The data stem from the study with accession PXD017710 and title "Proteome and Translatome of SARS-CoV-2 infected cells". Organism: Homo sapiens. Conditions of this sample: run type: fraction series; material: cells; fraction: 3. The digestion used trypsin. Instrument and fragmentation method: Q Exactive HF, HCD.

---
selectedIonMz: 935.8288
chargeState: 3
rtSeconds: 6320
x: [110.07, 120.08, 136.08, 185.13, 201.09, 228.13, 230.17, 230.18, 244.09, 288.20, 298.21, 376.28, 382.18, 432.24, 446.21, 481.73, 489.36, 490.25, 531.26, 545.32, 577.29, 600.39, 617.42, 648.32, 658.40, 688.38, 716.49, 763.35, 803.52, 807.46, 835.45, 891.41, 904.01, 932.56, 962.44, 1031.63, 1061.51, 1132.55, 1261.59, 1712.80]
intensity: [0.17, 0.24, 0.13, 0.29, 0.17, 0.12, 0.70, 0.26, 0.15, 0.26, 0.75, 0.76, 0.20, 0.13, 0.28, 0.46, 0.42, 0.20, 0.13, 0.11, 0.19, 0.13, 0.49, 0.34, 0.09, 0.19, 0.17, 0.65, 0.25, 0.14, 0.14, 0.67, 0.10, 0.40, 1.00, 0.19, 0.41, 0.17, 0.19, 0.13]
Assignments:
ion	m/z
y1	376.28
y2	489.36
y3	617.42
y4	716.49
y5	803.52
y6	932.56
y7	1031.63
b2	490.25
b3	577.29
b4	648.32
b5	763.35
b6	891.41
b7	962.44
b8	1061.51
b9	1132.55
b10	1261.59
y3-NH3	600.39
internal AE	201.09
internal LN	228.13
internal DQ	244.09
cleaved tag	230.17
Call: [+229.1629]-MESADQAVAELNGTQVESVQLK[+229.1629], probability 99%
Elemental formula: C113[13C]8H203N29[15N]2O42S; Calculated mass: 2804.4632 Da; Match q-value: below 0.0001; Neutral mass: 2804.465 Da